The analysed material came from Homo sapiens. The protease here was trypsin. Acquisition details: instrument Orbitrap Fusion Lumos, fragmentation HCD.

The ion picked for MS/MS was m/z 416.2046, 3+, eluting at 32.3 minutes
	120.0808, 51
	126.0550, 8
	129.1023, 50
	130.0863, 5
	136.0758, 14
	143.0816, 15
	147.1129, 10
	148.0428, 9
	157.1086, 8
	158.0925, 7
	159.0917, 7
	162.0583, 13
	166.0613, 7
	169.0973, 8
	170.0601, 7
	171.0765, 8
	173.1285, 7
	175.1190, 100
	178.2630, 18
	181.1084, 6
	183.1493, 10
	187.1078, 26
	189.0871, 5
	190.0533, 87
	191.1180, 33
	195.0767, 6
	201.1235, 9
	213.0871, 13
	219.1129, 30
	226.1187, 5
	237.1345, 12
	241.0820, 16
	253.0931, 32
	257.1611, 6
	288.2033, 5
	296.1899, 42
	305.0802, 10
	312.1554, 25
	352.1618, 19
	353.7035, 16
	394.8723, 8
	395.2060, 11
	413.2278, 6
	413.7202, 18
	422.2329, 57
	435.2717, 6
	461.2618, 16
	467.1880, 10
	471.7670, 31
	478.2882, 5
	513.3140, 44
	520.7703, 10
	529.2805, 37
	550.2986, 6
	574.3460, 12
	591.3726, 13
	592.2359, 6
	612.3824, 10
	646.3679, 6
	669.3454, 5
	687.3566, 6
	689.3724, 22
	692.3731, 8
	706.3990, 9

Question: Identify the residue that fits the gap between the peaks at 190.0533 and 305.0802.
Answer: They sit 115.0269 apart, and that matches aspartate (D) (residue mass 115.0269).

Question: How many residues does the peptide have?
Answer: Peptide length = 9 residues.

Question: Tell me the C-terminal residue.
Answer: R (arginine).

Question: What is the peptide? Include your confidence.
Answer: [+42.0106]-M[+15.9949]DVHDLFRR [99%]

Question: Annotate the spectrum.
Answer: 120.0808 -> immonium F; 157.1086 -> y1-18; 158.0925 -> y1-17; 162.0583 -> a1; 175.1190 -> y1; 190.0533 -> b1; 237.1345 -> VH internal; 241.0820 -> b2-64; 253.0931 -> HD internal; 296.1899 -> y4^2; 305.0802 -> b2; 352.1618 -> DVH internal; 353.7035 -> y5^2; 394.8723 -> p-64^3; 395.2060 -> p-64^3 iso1; 413.2278 -> y6-18^2; 413.7202 -> y6-17^2; 422.2329 -> y6^2; 461.2618 -> y3-17; 467.1880 -> DVHD internal; 471.7670 -> y7^2; 478.2882 -> y3; 520.7703 -> y8-17^2; 529.2805 -> y8^2; 574.3460 -> y4-17; 591.3726 -> y4; 592.2359 -> b5-64; 689.3724 -> y5-17; 706.3990 -> y5